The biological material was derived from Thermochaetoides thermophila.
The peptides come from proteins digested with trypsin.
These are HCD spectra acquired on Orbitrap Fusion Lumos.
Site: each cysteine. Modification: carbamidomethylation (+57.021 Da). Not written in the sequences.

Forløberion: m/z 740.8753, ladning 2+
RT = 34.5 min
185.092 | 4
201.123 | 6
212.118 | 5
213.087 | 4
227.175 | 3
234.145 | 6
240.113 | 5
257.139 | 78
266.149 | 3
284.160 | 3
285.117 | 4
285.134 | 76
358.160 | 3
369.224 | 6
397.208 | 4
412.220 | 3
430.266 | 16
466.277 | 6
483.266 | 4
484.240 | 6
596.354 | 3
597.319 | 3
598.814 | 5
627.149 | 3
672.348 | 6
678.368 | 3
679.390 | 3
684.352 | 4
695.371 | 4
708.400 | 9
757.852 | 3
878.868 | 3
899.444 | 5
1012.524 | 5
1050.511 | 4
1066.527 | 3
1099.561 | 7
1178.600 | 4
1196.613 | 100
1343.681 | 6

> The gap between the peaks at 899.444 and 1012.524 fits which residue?
The residue mass of leucine or isoleucine (L/I) is 113.084, which matches the gap of 113.080.

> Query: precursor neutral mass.
1479.736 Da. Working: subtract the proton mass 1.00728 from the m/z, then multiply by 2.

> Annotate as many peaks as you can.
1196.613 y11; 257.139 a2; 285.134 b2; 1099.561 y10; 234.145 y2; 1343.681 y12; 484.240 y4; 201.123 int. SI; 672.348 y12(2+); 598.814 y11(2+); 899.444 y8; 1012.524 y9; 185.092 int. PS; 1178.600 y11-18; 397.208 y3; 684.352 y6; 412.220 int. PSIN; 597.319 y5; 1066.527 b10-18

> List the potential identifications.
HFPSINTSLSYSK
Certainty: secure, 99%

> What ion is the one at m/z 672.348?
The ion at m/z 672.348 is y12(2+), corresponding to the last 12 residues (FPSINTSLSYSK), charge 2+.

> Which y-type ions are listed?
y2, y3, y4, y5, y6, y8, y9, y10, y11 and y12.

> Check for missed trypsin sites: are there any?
There are none.

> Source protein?
V-type proton ATPase catalytic subunit A (CTHT_0027860, G0S792, Chaetomium thermophilum), residues 642 to 654.